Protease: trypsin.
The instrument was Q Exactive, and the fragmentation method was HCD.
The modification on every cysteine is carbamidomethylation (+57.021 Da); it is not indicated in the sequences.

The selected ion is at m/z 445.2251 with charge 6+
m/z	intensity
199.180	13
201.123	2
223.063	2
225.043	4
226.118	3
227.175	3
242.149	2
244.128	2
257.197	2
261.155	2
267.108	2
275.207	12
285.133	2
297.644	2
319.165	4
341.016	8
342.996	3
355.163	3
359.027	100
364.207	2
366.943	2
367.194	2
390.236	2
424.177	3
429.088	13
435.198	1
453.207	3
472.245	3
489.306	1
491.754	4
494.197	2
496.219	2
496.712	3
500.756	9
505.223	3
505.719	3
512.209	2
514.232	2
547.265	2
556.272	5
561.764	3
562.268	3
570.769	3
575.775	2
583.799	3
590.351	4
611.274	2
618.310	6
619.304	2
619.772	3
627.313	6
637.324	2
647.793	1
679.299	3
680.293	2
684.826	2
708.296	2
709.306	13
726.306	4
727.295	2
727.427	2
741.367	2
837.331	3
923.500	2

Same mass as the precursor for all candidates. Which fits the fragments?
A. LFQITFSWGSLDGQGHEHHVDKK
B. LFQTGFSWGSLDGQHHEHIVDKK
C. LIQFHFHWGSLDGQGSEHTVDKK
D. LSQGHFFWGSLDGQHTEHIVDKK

Which one? C, LIQFHFHWGSLDGQGSEHTVDKK.

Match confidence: confident, 99%
Peak assignments: a(2) = 199.18, y(2) = 275.21, y(9)^2+ = 500.76, b(10)-H2O^2+ = 618.31, b(10)^2+ = 627.31, b(14)^3+ = 556.27, y(5) = 590.35, y(9)-H2O^2+ = 491.75, b(2) = 227.18, y(8)^2+ = 472.25, b(9)^2+ = 583.80, internal HTVD = 453.21, y(2)-H2O = 257.20, y(3) = 390.24, b(7) = 923.50, y(6)^2+ = 364.21, b(12)^2+ = 741.37, y(4) = 489.31